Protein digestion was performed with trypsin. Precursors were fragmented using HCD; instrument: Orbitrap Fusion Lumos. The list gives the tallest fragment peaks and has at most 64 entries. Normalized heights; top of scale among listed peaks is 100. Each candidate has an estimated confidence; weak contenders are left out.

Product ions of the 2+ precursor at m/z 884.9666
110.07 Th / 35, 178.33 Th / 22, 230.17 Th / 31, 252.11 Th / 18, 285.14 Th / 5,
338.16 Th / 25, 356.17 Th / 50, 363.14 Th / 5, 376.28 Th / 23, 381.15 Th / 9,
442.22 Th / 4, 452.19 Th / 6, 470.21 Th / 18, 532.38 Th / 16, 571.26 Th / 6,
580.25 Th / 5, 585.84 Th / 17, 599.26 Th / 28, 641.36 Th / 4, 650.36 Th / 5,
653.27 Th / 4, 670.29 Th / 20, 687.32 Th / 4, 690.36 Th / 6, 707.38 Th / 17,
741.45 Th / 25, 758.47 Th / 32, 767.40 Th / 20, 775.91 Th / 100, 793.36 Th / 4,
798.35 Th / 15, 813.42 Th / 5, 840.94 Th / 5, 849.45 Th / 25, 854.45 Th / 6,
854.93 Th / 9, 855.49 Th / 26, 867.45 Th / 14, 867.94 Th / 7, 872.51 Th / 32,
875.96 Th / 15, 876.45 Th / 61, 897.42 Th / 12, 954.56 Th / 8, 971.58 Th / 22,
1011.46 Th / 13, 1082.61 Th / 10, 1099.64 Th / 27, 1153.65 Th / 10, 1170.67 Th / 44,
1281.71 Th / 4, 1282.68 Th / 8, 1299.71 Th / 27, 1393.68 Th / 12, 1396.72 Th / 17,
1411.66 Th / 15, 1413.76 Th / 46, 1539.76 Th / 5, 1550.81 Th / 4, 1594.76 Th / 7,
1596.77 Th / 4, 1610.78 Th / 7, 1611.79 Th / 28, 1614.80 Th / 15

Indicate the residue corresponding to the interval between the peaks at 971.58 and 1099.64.
The difference is 128.06, which corresponds to glutamine (Q), residue mass 128.06.

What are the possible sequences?
- AFHNEAQVNPERK[+229.1629] (prob. 99%)

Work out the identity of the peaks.
775.91 is y11(2+) | 876.45 is parent-NH3(2+) | 356.17 is b3 | 1413.76 is y10 | 1170.67 is y8 | 110.07 is immonium H | 758.47 is y4 | 872.51 is y5 | 230.17 is intact tag | 599.26 is b5 | 1299.71 is y9 | 1099.64 is y7 | 855.49 is y5-NH3 | 849.45 is y12(2+) | 741.45 is y4-NH3 | 338.16 is b3-H2O | 376.28 is y1 | 971.58 is y6 | 767.40 is y11-NH3(2+) | 670.29 is b6 | 470.21 is b4 | 252.11 is internal HN | 585.84 is y8(2+) | 707.38 is y10(2+) | 1396.72 is y10-NH3 | 532.38 is y2 | 798.35 is b7 | 875.96 is parent-H2O(2+) | 1011.46 is b9 | 897.42 is b8 | 1153.65 is y8-NH3 | 1082.61 is y7-NH3 | 381.15 is internal HNE | 1282.68 is y9-NH3 | 954.56 is y6-NH3 | 571.26 is a5 | 452.19 is internal HNEA | 363.14 is internal HNE-H2O | 285.14 is internal FH | 650.36 is y9(2+) | 840.94 is y12-NH3(2+) | 442.22 is a4 | 641.36 is y9-H2O(2+) | 1281.71 is y9-H2O | 653.27 is b6-NH3 | 1550.81 is y11

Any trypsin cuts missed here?
Count: 1. Location: after R12.

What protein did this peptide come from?
T-complex protein 1 subunit alpha (TCP1, P17987), residues 469 to 481.